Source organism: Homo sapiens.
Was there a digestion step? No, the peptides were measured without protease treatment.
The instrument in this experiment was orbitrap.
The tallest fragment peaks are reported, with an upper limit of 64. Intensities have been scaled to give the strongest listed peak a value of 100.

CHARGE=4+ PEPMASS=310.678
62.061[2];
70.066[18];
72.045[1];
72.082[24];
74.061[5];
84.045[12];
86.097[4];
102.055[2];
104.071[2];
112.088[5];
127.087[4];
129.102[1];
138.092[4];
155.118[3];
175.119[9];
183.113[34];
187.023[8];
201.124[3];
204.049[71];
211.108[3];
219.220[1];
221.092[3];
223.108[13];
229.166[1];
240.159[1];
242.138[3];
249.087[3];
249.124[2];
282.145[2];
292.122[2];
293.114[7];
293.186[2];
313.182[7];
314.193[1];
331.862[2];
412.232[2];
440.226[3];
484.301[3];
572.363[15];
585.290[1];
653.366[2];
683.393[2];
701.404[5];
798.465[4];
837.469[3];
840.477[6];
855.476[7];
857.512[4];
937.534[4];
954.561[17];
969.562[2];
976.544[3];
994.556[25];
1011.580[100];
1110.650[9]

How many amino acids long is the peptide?
Number of residues: 11.

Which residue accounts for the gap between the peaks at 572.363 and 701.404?
For a gap of 129.041, the match is glutamate (E), with residue mass 129.043.

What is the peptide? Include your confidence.
EVGPREAGLRR
Certainty: high

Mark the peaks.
[(70.066, "imm P"), (72.082, "imm V"), (84.045, "imm E-18"), (86.097, "imm L/I"), (102.055, "a1"), (112.088, "imm R-17"), (175.119, "y1"), (201.124, "a2"), (211.108, "b2-18"), (314.193, "y2-17"), (440.226, "int(GPRE)"), (484.301, "y4-17"), (572.363, "y5"), (683.393, "y6-18"), (701.404, "y6"), (840.477, "y7-17"), (857.512, "y7"), (937.534, "y8-17"), (954.561, "y8"), (994.556, "y9-17"), (1011.580, "y9"), (1110.650, "y10")]

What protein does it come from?
Vacuolar ATPase assembly protein VMA22 (VMA22, Q96NT0), residues 93 to 103.